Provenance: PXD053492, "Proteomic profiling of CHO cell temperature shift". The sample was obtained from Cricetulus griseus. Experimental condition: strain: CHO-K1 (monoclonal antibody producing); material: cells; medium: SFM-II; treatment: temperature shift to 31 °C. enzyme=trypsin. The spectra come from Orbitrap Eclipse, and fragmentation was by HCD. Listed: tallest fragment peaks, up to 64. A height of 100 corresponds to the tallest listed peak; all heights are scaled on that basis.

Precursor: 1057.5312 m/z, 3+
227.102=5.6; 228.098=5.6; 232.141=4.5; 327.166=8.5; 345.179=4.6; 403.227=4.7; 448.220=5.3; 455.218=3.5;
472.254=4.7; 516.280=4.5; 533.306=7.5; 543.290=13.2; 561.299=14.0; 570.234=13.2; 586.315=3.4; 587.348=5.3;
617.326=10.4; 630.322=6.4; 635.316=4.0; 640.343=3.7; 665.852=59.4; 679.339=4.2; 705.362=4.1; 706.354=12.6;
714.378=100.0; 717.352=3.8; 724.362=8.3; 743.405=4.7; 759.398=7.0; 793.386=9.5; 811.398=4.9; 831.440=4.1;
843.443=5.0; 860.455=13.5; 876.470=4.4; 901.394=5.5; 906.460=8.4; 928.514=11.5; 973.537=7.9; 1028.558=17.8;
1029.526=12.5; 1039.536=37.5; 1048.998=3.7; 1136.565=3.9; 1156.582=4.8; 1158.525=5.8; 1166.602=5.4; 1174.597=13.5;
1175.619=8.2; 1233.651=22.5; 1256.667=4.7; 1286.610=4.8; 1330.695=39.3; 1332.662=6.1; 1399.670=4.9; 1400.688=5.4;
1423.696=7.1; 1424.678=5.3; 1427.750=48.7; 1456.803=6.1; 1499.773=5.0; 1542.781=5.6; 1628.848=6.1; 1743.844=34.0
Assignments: 232.141: y2 +GR, 587.348: y5 +ELL, 759.398: y7 +GD, 860.455: y8 +T, 973.537: y9 +L, 1233.651: y11 +PY, 617.326: y11^2+, 1330.695: y12 +P, 665.852: y12^2+, 1427.750: y13 +P, 714.378: y13^2+, 1542.781: y14 +D, 345.179: b4, 586.315: b6 +LQ, 843.443: b8 +EK, 1174.597: b11 +PSF, 1400.688: b13 +PE, 1499.773: b14 +V, 1628.848: b15 +E, 1743.844: b16 +D, 705.362: y13-H2O^2+, 228.098: b3-H2O, 327.166: b4-H2O, 1156.582: b11-H2O, 227.102: internal PE
Rank 1: SASVLQEKPSFPEVEDPPPYLTGDELLGR
Probability correct: 99%
Modified residues: none; Formula: C142H220N34O48; Mass error: -3.2 ppm; Matched intensity: 59%; Backbone bonds with an ion: 15 of 28; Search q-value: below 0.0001; Measured neutral mass: 3169.572 Da